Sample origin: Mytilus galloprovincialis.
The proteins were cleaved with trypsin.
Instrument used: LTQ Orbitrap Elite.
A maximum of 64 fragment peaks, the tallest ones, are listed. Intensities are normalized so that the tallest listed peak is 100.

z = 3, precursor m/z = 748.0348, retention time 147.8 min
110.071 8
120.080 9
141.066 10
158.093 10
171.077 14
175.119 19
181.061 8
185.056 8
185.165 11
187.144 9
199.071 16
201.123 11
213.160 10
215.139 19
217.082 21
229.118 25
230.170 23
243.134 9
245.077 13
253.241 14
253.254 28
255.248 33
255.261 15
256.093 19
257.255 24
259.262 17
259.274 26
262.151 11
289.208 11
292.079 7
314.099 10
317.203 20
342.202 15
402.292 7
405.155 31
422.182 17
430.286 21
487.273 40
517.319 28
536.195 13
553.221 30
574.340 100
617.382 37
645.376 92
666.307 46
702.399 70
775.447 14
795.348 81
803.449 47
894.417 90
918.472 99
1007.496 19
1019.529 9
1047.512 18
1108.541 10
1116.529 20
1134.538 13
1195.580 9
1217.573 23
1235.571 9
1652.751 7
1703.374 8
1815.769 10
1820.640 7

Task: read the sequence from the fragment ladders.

Charge 3+ and m/z 748.0348 put the neutral mass of the precursor at 2241.083 Da.

From the C-terminus, the y series, with water plus one proton (19.018) as its origin:
y1 175.119: +156.101 = R
y2 262.151: +87.032 = S
y3 422.182: +160.031 = C(+57.02)
y4 553.221: +131.039 = M
y5 666.307: +113.086 = L/I
y6 795.348: +129.041 = E
y7 894.417: +99.069 = V
y8 1007.496: +113.079 = L/I
y9 1108.541: +101.045 = T
y10 1195.580: +87.039 = S
Step from the final y ion to the whole peptide (MH+): 1046.51 = a gap that this step does not resolve

b fragments, read from the N-terminus, starting with one proton (1.007):
b1 317.203: +316.196 = S with the terminal +229.16
b2 430.286: +113.083 = L/I
b3 517.319: +87.033 = S
b4 574.340: +57.021 = G
b5 645.376: +71.036 = A
b6 702.399: +57.023 = G
b7 803.449: +101.050 = T
b8 918.472: +115.023 = D
b9 1047.512: +129.040 = E
b10 1134.538: +87.026 = S

So the match is [+229.1629]-SISGAGTDESTLVEIMC[+57.0215]SR, and its mass works out to 2241.082 Da. The steps do not tell L from I, so the letters chosen there are not shown by the ladders.

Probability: 99%
Ion assignments: 175.119 y1+; 262.151 y2+; 422.182 y3+; 553.221 y4+; 666.307 y5+; 795.348 y6+; 894.417 y7+; 1007.496 y8+; 1108.541 y9+; 1195.580 y10+; 317.203 b1+; 430.286 b2+; 517.319 b3+; 574.340 b4+; 645.376 b5+; 702.399 b6+; 803.449 b7+; 918.472 b8+; 1047.512 b9+; 1134.538 b10+; 158.093 y1-NH3+; 405.155 y3-NH3+; 536.195 y4-NH3+; 1116.529 b10-H2O+; 1217.573 b11-H2O+; 289.208 a1+; 402.292 a2+; 617.382 a5+; 775.447 a7+; 185.165 int LV-CO; 187.144 int TL-CO; 199.071 int TD-H2O; 201.123 int IS; 213.160 int LV; 215.139 int TL; 217.082 int TD; 229.118 int VE; 243.134 int EI; 245.077 int DE; 292.079 int MC[+57.0215]; 342.202 int LVE; 230.170 tag ion